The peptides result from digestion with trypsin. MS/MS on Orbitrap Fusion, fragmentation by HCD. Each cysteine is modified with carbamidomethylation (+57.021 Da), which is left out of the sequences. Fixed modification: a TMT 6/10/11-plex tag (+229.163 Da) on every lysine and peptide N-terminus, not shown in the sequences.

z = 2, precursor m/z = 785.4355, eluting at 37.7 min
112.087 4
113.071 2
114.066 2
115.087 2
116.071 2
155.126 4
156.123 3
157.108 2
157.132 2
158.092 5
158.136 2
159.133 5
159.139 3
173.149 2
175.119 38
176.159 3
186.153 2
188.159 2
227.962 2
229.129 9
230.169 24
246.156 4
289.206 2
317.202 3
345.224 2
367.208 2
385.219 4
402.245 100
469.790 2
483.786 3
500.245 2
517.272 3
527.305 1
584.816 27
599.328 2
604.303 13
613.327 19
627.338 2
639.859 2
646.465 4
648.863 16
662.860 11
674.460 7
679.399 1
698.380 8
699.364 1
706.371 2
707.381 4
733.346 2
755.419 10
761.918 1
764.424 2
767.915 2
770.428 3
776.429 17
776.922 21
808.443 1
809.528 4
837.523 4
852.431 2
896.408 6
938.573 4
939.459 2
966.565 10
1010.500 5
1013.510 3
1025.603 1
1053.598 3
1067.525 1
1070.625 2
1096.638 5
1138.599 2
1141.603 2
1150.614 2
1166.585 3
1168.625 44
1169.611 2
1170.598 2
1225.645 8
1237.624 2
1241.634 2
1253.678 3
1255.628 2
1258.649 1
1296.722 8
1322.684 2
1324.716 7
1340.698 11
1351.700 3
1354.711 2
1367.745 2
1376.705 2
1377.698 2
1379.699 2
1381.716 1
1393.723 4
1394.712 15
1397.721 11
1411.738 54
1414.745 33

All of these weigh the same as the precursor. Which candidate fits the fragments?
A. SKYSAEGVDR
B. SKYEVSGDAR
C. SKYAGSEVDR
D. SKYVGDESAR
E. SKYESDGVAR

Choice E (SKYESDGVAR). Count the b and y ions that match: 9 for A, 14 for B, 9 for C, 12 for D and 23 for E.

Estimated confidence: confident, 99%
Matched peaks: y(4) at 402.245; b(6) at 1168.625; y(1) at 175.119; b(6)²⁺ at 584.816; whole tag at 230.169; p-NH3²⁺ at 776.922; b(7)²⁺ at 613.327; p-H2O²⁺ at 776.429; y(6) at 604.303; b(8)²⁺ at 662.860; b(4) at 966.565; y(2)-NH3 at 229.129; b(7) at 1225.645; b(9)²⁺ at 698.380; a(8) at 1296.722; b(8) at 1324.716; b(2) at 674.460; y(8) at 896.408; y(1)-NH3 at 158.092; b(3) at 837.523; immonium R-NH3 at 112.087; a(4) at 938.573; a(2) at 646.465; y(4)-NH3 at 385.219; a(3) at 809.528; y(2) at 246.156; y(5) at 517.272; y(9) at 1253.678; b(1) at 317.202; b(5) at 1053.598; y(7) at 733.346; b(6)-H2O at 1150.614; a(1) at 289.206; y(9)²⁺ at 627.338; y(3) at 345.224; y(5)-NH3 at 500.245; y(1)-H2O at 157.108; a(5) at 1025.603; b(5)²⁺ at 527.305